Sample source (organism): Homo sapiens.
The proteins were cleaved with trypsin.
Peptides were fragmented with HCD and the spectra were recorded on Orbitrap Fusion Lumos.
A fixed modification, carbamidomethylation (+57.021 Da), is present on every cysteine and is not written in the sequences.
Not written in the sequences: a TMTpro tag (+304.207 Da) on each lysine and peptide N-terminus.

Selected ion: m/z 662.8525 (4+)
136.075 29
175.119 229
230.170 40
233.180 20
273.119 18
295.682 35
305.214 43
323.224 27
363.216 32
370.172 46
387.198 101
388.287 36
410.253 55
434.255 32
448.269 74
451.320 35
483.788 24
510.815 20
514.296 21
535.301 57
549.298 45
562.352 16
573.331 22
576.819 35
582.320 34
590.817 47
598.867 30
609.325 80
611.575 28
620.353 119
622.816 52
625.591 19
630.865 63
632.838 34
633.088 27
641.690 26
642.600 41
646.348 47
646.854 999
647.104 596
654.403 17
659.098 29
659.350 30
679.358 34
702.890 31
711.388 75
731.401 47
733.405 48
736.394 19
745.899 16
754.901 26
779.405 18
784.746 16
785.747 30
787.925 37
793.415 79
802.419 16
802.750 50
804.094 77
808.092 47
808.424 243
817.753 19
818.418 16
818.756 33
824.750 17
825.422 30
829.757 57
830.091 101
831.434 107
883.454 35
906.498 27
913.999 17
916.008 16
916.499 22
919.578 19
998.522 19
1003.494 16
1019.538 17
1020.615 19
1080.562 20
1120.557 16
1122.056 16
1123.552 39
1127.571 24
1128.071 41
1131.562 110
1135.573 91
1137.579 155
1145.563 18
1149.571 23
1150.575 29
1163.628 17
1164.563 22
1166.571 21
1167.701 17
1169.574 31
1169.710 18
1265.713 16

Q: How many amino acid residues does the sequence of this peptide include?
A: Length: 17 residues.

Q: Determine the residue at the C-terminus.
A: The residue is arginine (R).

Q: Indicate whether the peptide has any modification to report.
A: Yes - oxidation on M8.

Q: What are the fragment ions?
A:
mz,ion
175.119,y1 +R
387.198,y3 +PD
410.253,y4^2 +K
1163.628,y7 +SQE
582.320,y7^2
646.348,y8^2 +Q
702.890,y9^2 +I
434.255,b1 +E
295.682,b2^2 +R
549.298,b7^2
622.816,b8^2 +M(ox)
679.358,b9^2 +I
273.119,y2-NH3
370.172,y3-NH3
573.331,b2-NH3
736.394,b3-NH3
793.415,b4-NH3
906.498,b5-NH3
1080.562,b7-NH3
646.854,p-CH4SO^4
136.075,imm(Y)
305.214,whole tag
647.104,p-CH4SO^4 isotope

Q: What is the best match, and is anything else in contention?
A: ERYGISSM(ox)IQSQEKPDR
Confidence: confident, 99%
Lower-ranked matches: none

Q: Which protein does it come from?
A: Aspartate--tRNA ligase, cytoplasmic (DARS1, P14868), residues 27 to 43.

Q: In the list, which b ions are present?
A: b1, b2, b7, b8 and b9.